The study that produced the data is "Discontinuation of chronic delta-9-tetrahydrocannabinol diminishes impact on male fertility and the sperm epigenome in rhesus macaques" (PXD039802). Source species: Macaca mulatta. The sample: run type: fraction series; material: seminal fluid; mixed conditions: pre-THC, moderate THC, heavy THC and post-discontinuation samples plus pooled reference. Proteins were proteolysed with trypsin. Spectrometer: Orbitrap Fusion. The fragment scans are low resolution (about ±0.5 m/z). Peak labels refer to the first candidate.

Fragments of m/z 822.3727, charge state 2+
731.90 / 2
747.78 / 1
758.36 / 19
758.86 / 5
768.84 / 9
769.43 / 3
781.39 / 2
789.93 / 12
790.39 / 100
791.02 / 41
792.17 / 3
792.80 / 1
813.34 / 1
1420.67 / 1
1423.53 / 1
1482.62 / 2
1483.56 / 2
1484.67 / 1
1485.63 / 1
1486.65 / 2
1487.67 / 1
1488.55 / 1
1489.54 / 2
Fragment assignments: nothing assigned
Best match: [TMTpro]-C[Carbamidomethyl]C[Carbamidomethyl]M[Oxidation]GM[Oxidation]C[Carbamidomethyl]GK[TMTpro]
Reliability: tentative
Other contenders: none
Measured neutral mass: 1642.731 Da